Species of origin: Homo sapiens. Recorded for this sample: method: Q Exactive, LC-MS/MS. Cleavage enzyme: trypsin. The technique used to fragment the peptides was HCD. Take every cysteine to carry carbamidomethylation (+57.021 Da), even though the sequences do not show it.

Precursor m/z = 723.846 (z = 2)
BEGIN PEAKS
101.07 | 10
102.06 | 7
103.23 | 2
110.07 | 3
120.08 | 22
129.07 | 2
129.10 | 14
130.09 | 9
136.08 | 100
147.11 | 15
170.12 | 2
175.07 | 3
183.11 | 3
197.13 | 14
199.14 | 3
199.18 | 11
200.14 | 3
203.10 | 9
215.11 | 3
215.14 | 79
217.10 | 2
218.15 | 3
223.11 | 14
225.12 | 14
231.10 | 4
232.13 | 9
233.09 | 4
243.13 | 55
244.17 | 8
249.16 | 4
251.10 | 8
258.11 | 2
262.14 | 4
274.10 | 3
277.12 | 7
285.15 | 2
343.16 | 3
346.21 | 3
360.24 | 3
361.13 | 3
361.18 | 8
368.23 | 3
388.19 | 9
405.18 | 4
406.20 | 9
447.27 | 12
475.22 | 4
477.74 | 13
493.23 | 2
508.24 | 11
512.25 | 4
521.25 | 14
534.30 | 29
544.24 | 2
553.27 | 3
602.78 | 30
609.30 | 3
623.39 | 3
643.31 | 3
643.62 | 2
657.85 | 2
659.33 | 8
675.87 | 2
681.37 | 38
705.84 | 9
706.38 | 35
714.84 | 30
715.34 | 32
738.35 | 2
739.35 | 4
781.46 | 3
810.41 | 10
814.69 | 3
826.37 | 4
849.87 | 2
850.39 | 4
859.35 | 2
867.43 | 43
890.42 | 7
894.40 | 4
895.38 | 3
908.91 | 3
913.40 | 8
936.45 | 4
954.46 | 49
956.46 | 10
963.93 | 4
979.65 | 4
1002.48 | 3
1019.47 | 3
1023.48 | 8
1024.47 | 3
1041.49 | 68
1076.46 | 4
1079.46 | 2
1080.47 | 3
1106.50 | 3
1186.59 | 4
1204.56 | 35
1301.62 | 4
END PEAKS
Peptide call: ELYSSGEFSSGRK (prob. 0.99)
Mods: none
Explained intensity: 74%
From protein: Integrator complex subunit 4 (INTS4, Q96HW7)
Organism: Homo sapiens
Order taken from the database: G11-R12
Ions assigned: 102.06 a1, 120.08 immonium F, 129.10 y1-H2O, 130.09 y1-NH3, 136.08 immonium Y, 147.11 y1, 175.07 internal-SS, 215.14 a2, 223.11 internal-YS-CO, 225.12 b2-H2O, 233.09 internal-YS-H2O, 243.13 b2, 251.10 internal-YS, 274.10 internal-SGE, 277.12 internal-EF, 360.24 y3, 361.13 internal-SSGE, 388.19 b3-H2O, 406.20 b3, 447.27 y4, 475.22 b4-H2O, 477.74 y9^2, 493.23 b4, 512.25 y10-H2O^2, 521.25 y10^2, 534.30 y5, 602.78 y11^2, 659.33 y12^2, 681.37 y6, 714.84 precursor-H2O^2, 715.34 precursor-NH3^2, 810.41 y7, 867.43 y8, 895.38 b8-H2O, 913.40 b8, 936.45 y9-H2O, 954.46 y9, 1023.48 y10-H2O, 1024.47 y10-NH3, 1041.49 y10, 1204.56 y11